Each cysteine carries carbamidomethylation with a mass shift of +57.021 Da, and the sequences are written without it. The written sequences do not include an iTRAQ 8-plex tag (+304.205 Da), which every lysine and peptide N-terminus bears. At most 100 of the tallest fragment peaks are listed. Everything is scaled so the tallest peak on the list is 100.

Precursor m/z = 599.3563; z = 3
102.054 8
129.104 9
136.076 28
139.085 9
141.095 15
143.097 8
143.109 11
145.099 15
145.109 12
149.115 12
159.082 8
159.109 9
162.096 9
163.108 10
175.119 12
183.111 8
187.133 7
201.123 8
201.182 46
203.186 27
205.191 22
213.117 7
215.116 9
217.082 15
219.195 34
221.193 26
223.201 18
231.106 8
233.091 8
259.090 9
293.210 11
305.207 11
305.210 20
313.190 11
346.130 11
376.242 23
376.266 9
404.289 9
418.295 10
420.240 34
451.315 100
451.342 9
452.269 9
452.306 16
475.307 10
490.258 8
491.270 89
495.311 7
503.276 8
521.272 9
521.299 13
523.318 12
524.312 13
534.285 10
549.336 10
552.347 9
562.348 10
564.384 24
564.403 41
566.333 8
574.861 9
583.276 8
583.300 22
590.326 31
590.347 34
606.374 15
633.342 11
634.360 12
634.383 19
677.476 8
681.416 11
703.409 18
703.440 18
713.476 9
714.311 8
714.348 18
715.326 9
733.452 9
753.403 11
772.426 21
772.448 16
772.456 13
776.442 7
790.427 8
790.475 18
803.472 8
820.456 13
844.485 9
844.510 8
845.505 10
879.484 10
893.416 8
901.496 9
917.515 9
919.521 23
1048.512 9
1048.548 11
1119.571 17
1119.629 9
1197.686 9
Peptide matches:
1. ADVLSEEAILK (0.98)
Chemical formula: C66[13C]14H138N18[15N]2O25 | Calculated monoisotopic mass: 1795.0552 Da | Precursor mass error: -4.5 ppm | Cleavages seen: 9 of 10 | Precursor neutral mass: 1795.047 Da
Peak labels: y1 (451.315); b2 (491.270); y2 (564.403); b3 (590.347); b6 (919.521); b5 (790.475); b4 (703.440); b8 (1119.571); b5-H2O (772.448); b7 (1048.548); a3 (562.348); b6-H2O (901.496); y3 (677.476); imm E (102.054)

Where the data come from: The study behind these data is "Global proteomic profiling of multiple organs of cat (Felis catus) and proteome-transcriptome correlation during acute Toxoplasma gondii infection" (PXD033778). The sample material stems from Felis catus. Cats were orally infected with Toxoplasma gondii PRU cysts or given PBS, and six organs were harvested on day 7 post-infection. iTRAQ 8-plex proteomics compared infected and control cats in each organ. The proteins had been digested by trypsin. The mass spectrometer used for acquisition was TripleTOF 5600.